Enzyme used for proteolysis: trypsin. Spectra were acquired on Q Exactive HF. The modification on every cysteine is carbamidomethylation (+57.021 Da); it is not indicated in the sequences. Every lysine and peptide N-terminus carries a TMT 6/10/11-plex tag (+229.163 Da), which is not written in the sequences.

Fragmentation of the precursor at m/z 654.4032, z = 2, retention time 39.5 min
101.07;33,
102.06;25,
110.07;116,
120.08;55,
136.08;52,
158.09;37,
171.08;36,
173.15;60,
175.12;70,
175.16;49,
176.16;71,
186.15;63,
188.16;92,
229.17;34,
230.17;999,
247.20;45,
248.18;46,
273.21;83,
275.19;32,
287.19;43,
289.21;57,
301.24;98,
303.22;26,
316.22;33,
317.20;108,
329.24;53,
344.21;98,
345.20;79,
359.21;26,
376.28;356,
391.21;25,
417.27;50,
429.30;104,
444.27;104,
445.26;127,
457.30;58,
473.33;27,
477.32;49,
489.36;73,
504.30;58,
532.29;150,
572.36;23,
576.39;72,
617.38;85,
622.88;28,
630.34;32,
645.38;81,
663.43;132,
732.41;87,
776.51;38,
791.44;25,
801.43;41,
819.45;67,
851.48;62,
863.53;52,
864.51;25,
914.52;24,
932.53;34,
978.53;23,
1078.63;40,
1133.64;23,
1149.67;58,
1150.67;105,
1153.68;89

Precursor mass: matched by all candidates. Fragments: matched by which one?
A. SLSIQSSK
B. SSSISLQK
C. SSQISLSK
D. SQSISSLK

Candidate D. Tally of matched b and y ions: 3 for A, 3 for B, 9 for C and 13 for D.

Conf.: 0.99
Annotated peaks: 101.07 imm(Q), 230.17 whole tag, 289.21 a_1, 317.20 b_1, 376.28 y_1, 417.27 a_2, 445.26 b_2, 489.36 y_2, 504.30 a_3, 532.29 b_3, 576.39 y_3, 617.38 a_4, 645.38 b_4, 663.43 y_4, 732.41 b_5, 776.51 y_5, 791.44 a_6, 801.43 b_6-18, 819.45 b_6, 863.53 y_6, 914.52 b_7-18, 932.53 b_7